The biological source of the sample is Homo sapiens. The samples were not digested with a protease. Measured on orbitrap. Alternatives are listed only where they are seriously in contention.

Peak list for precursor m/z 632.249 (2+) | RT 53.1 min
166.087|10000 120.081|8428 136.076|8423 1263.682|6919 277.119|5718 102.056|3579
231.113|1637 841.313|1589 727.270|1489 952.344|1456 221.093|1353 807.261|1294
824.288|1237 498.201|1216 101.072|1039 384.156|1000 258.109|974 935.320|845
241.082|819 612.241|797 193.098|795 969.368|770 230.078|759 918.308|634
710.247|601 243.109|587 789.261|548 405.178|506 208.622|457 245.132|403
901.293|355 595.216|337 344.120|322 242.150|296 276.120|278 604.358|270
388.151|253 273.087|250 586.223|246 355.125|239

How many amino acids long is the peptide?
The peptide has 10 residues.

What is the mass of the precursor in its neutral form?
Mass (neutral) 1262.483 Da, computed as (m/z − 1.00728) × 2.

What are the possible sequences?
{"YGYNNDNQEF": "confident"}

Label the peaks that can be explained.
y1: 166.087
b2: 221.093
b3: 384.156
b4: 498.201
b5: 612.241
b6: 727.270
b7: 841.313
b8: 969.368
y2-H2O: 277.119
y3-H2O: 405.178
b5-NH3: 595.216
b6-NH3: 710.247
b7-NH3: 824.288
b8-NH3: 952.344
a2: 193.098
internal-ND: 230.078
internal-NQ: 243.109
internal-QE: 258.109
internal-NND: 344.120
imm. Q: 101.072
imm. E: 102.056
imm. F: 120.081
imm. Y: 136.076

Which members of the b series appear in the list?
b2, b3, b4, b5, b6, b7 and b8.

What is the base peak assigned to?
The signal at m/z 166.087 corresponds to y1, namely the last residue (F), charge 1+.

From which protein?
Heterogeneous nuclear ribonucleoprotein R (HNRNPR, O43390), residues 614 to 623.